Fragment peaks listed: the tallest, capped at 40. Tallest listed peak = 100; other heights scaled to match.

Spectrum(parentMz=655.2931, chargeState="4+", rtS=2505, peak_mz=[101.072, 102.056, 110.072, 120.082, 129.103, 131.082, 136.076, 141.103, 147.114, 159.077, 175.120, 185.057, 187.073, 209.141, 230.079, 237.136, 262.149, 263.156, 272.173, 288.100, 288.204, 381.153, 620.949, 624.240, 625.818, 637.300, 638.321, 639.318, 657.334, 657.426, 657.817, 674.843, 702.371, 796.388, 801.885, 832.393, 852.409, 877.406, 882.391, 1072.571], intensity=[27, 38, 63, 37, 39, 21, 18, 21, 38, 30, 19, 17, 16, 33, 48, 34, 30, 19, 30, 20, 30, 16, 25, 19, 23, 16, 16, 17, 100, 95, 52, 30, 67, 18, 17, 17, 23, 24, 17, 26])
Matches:
1) NEHNEQGEQNENNEHIPTLEDK (possible)
Measured neutral mass: 2617.143 Da
Identified fragments:
* 101.072 = immonium Q
* 102.056 = immonium E
* 110.072 = immonium H
* 129.103 = y1-H2O+
* 147.114 = y1+
* 381.153 = b3+
* 624.240 = b5+
* 702.371 = y6+
* 832.393 = y14-NH3++

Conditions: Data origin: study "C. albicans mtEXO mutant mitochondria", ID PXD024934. Sample species: Candida albicans. Conditions of this sample: material: isolated mitochondria; extract: FASP trypsin digest. Digestion enzyme: trypsin. Fragmentation: HCD; instrument: LTQ Orbitrap Elite.